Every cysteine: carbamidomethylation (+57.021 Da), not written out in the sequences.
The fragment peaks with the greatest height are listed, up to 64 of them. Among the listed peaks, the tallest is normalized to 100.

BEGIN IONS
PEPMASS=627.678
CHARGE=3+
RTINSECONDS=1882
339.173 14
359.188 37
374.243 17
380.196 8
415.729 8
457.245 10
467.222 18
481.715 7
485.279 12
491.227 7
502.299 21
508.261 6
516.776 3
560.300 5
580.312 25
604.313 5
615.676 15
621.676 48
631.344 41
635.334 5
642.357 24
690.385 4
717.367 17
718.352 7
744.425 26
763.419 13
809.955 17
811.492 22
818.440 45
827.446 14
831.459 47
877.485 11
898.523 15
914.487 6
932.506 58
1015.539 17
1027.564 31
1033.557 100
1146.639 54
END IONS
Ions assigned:
374.243 → y4
502.299 → y5 +Q
631.344 → y6 +E
744.425 → y7 +L
831.459 → y8 +S
932.506 → y9 +T
1033.557 → y10 +T
1146.639 → y11 +L
642.357 → y12^2 +H
763.419 → y14^2 +EI
827.446 → y15^2 +Q
485.279 → y5-NH3
914.487 → y9-H2O
1015.539 → y10-H2O
690.385 → y13-NH3^2
818.440 → y15-H2O^2
467.222 → b4-H2O
580.312 → b5-H2O
717.367 → b6-H2O
718.352 → b6-NH3
359.188 → b6-H2O^2
415.729 → b7-H2O^2
516.776 → b9-H2O^2
560.300 → b10-H2O^2
621.676 → p-H2O^3
380.196 → internal EIH
Candidates, best first:
- QVQEIHLTTSLEQGGIK	99%
Mods: none; Share of listed intensity explained: 80%; Order taken from the database: Q1-V2, E4-I5, G14-K17

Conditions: organism=Arabidopsis thaliana. Sample details: strain: Col-0; time: 2.5 weeks growth; medium: soil, 16 hour photoperiod. The digesting enzyme was trypsin. The instrument in this experiment was Q Exactive.